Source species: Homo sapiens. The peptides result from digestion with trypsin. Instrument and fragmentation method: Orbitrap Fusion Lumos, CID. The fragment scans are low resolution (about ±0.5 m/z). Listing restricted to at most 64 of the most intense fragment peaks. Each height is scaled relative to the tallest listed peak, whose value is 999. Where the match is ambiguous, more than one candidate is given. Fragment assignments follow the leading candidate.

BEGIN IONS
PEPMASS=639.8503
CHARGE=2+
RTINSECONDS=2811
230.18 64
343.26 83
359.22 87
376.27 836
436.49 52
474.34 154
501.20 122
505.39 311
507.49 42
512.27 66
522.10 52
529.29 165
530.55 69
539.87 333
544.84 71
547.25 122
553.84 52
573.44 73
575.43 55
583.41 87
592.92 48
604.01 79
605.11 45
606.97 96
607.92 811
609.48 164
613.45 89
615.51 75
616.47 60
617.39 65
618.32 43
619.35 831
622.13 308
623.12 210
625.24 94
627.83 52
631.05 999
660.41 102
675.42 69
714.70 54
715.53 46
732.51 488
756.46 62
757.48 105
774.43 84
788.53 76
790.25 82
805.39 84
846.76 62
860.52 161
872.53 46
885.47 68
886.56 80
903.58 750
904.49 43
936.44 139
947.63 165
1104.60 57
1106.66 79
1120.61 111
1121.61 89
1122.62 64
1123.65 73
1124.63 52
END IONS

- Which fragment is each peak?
  * 376.27 = y(1) +K(tmt)
* 505.39 = y(2) +E
* 619.35 = y(3) +N
* 732.51 = y(4) +L
* 860.52 = y(5) +Q
* 947.63 = y(6) +S
* 474.34 = y(6)++
* 539.87 = y(7)++ +M
* 583.41 = y(8)++ +S
* 547.25 = b(5)
* 660.41 = b(6) +L
* 774.43 = b(7) +N
* 903.58 = b(8) +E
* 359.22 = y(1)-NH3
* 529.29 = b(5)-H2O
* 756.46 = b(7)-H2O
* 757.48 = b(7)-NH3
* 885.47 = b(8)-H2O
* 886.56 = b(8)-NH3
* 631.05 = precursor-H2O++
* 904.49 = b(8) M+1

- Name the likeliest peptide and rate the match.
  LSMSQLNEK(tmt), 99%

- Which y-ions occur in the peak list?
  y1, y2, y3, y4, y5, y6, y7 and y8.

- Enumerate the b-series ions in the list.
  b5, b6, b7 and b8.

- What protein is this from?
  ATP-dependent RNA helicase A (DHX9, Q08211), residues 622 to 630.

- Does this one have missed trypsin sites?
  No missed cleavages.